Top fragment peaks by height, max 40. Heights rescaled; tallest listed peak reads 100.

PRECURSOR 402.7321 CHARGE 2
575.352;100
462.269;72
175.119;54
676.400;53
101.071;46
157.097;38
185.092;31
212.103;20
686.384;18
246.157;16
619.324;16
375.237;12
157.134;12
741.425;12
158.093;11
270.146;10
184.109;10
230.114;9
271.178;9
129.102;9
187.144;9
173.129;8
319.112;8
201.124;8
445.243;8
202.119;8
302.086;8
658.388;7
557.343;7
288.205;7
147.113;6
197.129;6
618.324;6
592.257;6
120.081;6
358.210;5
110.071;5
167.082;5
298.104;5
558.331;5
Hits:
1. QTKTAAGK (weak)
2. QTGKKDK (very weak)
3. TQISLSR (very weak)
Annotation, taking the likeliest candidate: 101.071 (a1); 129.102 (y1-H2O); 147.113 (y1); 202.119 (a2); 212.103 (b2-H2O); 230.114 (b2); 358.210 (b3); 557.343 (y6-H2O); 558.331 (y6-NH3); 575.352 (y6); 658.388 (y7-H2O); 676.400 (y7)

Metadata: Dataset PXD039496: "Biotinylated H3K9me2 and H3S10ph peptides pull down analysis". Origin (species): Mus musculus. Sample details: strain: EGFP-SSC cell line; material: spermatogonial stem cell lysate; treatment: H3S10ph peptide bait; time: 48 h differentiation co-culture; extract: biotin-streptavidin peptide pull-down, on-bead digest. Digestion of the proteins employed trypsin. What were the spectra measured on? Orbitrap Fusion Lumos. Fragment m/z values are singly charged equivalents where a charge could be assigned, and as recorded otherwise.